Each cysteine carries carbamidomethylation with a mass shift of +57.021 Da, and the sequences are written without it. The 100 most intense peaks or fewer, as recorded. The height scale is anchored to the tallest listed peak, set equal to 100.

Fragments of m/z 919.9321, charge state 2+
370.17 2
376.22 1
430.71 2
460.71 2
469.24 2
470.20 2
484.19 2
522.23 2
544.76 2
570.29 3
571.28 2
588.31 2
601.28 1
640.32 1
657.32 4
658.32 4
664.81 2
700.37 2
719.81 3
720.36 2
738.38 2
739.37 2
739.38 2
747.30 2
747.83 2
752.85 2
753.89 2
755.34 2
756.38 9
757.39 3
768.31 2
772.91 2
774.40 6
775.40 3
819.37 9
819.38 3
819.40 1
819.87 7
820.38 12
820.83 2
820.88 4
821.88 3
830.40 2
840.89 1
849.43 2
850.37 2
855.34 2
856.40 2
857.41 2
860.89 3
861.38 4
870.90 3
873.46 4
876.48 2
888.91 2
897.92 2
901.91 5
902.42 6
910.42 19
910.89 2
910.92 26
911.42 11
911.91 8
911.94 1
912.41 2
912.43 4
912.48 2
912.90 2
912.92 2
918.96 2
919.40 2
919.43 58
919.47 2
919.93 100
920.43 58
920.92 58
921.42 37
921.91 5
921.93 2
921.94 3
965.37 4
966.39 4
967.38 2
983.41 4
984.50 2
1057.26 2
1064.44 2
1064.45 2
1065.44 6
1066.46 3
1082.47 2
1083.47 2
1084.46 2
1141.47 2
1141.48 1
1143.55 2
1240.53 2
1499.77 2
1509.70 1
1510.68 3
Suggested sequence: VTQGTTSVVQ(-nh3)SFNRGDC 0.35
Neutral mass: 1837.850 Da
Fragment assignments:
b5-H2O: 469.24
b6-H2O: 570.29
b6-H2O isotope: 571.28
b6: 588.31
b7-H2O: 657.32
b8-H2O: 756.38
b8-H2O isotope: 757.39
y6: 768.31
b8: 774.40
b8 isotope: 775.40
y7: 855.34
y16-H2O++: 861.38
b9: 873.46
p-H2O++: 910.92
p-H2O++ isotope: 911.42
p-H2O++ 2nd isotope: 911.91
p-H2O++ 3rd isotope: 912.41
p++: 919.93
p++ isotope: 920.43
y8: 966.39
b10: 984.50
y9: 1065.44
y14: 1510.68

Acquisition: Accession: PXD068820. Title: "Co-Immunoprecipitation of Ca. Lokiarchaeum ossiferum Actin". Source organism: Candidatus Lokiarchaeum ossiferum. Sample details: material: formaldehyde-crosslinked cell lysate; treatment: anti-Lokiactin antibody pull-down; extract: immunoprecipitation, on-bead digest. Protein cleavage by trypsin. Data acquired on timsTOF HT.